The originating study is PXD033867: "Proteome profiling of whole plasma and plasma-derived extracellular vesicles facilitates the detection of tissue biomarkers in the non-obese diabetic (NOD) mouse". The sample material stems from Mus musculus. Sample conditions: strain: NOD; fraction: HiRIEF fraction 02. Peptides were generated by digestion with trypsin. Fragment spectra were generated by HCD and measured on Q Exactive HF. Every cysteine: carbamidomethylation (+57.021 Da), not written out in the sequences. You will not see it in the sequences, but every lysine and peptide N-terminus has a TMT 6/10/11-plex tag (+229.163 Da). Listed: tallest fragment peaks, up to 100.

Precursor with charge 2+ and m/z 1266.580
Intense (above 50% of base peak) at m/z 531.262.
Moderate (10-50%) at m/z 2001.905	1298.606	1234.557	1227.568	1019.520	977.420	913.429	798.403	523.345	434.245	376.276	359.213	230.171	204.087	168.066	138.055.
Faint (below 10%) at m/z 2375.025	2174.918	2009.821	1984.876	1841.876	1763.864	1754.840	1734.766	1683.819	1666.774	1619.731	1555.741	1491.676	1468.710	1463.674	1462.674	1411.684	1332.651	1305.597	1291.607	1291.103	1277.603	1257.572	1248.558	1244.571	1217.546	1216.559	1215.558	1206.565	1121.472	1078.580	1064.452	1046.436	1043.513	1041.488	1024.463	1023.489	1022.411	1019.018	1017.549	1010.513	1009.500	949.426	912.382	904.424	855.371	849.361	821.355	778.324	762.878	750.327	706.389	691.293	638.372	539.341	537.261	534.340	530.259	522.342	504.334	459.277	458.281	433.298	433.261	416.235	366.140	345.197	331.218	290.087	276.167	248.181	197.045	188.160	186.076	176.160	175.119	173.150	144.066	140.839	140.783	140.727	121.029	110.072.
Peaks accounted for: b3 531.26; y2 523.35; cleaved tag 230.17; y4 798.40; y1 376.28; y7 1227.57; y15 2001.91; y5 913.43; b1 359.21; y8 1298.61; b7 977.42; b10 1234.56; y6 1041.49; b11 1305.60; precursor-H2O++ 1257.57; b4 691.29; y11 1555.74; b14 1734.77; b6 849.36; b2 416.24; b9 1121.47; y10 1468.71; b5 778.32; b8 1064.45; b16 2009.82; a10 1206.57; a1 331.22; y3 638.37; a12 1463.67; b12 1491.68; b10-H2O 1216.56; a7 949.43; y6-NH3 1024.46; y15-NH3 1984.88; b13 1619.73; y9 1411.68; y14 1841.88; y13 1754.84; b8-H2O 1046.44; a5 750.33; y12-NH3 1666.77; a11 1277.60
Likeliest peptide: EGN(deam)CSAQSGLAWQDCDFK 0.99
Mods: deamidation on N3 | Formula: C101[13C]8H164N26[15N]2O37S2 | Calculated mass: 2531.1463 Da | Matched intensity: 68% | Cleavages seen: 17 of 17 | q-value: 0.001 | From protein: Kininogen-1 (Kng1, O08677) | Location: 80-97 | Observed mass: 2531.145 Da | Order taken from the database: none